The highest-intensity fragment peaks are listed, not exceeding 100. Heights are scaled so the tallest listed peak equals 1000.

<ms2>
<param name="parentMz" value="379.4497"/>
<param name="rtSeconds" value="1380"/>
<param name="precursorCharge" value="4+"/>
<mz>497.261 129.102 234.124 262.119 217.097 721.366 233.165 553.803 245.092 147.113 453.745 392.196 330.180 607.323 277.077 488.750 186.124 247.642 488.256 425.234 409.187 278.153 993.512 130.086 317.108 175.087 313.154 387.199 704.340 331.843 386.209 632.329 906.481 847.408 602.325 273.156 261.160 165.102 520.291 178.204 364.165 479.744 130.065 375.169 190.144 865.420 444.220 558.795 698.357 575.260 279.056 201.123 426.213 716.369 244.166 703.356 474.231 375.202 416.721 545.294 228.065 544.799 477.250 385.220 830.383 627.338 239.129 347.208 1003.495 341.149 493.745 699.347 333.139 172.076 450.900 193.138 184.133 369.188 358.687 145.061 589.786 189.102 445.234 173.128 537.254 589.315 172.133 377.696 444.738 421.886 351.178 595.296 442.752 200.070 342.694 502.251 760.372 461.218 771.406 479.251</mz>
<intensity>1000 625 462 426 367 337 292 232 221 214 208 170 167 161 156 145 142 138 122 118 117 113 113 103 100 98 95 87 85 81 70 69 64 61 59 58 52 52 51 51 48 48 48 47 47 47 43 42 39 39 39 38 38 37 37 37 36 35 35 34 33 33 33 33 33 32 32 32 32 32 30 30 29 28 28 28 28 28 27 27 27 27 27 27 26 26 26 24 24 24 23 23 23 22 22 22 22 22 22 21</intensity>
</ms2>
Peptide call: FNFISGKNSKNMK - high, 99%
Mods: none
Calculated mass: 1513.7711 Da
Matched intensity: 68%
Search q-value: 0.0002
From protein: Predicted protein (LOC112282672, A9U4V5)
Neutral mass: 1513.770 Da
Order not shown by the fragments: F1-N2
Fragment annotation:
y9++: 497.26
y1-H2O: 129.10
a2: 234.12
b2: 262.12
y6: 721.37
int(FI-CO): 233.17
y10++: 553.80
b2-NH3: 245.09
y1: 147.11
y8++: 453.75
y3: 392.20
y5: 607.32
y9-NH3++: 488.75
int(GK): 186.12
y9-H2O++: 488.26
y7++: 425.23
b3: 409.19
y2: 278.15
y9: 993.51
y1-NH3: 130.09
int(SGKN): 387.20
y6-NH3: 704.34
y9+++: 331.84
y8: 906.48
int(SGK): 273.16
int(FI): 261.16
y4: 520.29
y3-NH3: 375.17
int(NSKN): 444.22
int(IS): 201.12
y6-H2O: 703.36
b10+++: 375.20
y7-NH3++: 416.72
y10-NH3++: 545.29
y10-H2O++: 544.80
y11++: 627.34
int(SG): 145.06
y8-NH3++: 445.23
int(IS-CO): 173.13
y5-H2O: 589.32
y8-H2O++: 444.74
int(SKNM): 461.22

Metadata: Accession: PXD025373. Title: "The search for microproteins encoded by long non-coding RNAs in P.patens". The sample derives from Physcomitrium patens. Experimental condition: material: gametophore; extract: endogenous peptides. These are peptides measured without any protease digest. Recorded with HCD fragmentation (instrument: Q Exactive HF).